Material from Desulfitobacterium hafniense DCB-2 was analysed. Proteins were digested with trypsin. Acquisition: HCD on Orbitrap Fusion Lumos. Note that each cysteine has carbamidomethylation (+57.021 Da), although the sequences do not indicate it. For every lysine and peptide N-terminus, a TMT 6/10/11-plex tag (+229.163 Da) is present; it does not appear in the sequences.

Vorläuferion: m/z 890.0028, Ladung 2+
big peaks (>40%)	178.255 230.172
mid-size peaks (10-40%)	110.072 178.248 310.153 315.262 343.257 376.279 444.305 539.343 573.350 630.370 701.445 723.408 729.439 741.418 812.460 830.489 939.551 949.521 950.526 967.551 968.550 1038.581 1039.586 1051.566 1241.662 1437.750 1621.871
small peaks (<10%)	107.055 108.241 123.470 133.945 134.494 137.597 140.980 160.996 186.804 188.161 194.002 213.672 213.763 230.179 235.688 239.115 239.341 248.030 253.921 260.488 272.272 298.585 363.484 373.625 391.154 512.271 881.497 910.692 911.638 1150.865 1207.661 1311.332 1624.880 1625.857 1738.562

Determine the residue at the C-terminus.
The residue is lysine (K).

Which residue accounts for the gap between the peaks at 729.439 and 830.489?
gap=101.050; residue=threonine (T); residue mass=101.048

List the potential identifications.
1. ITEGVTHAW(+15.99)YK | 0.90

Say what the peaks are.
[(110.072, "Imm-H"), (230.172, "whole tag"), (310.153, "int THA"), (315.262, "a1"), (343.257, "b1"), (376.279, "y1"), (444.305, "b2"), (539.343, "y2"), (573.350, "b3"), (630.370, "b4"), (701.445, "a5"), (723.408, "y3-H2O"), (729.439, "b5"), (741.418, "y3"), (812.460, "y4"), (830.489, "b6"), (881.497, "precursor-NH3 2+"), (939.551, "a7"), (949.521, "y5"), (950.526, "y5 M+1"), (967.551, "b7"), (1038.581, "b8"), (1039.586, "b8 M+1")]

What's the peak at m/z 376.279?
The annotation at m/z 376.279 is y1, which stands for the last residue (K), charge 1+.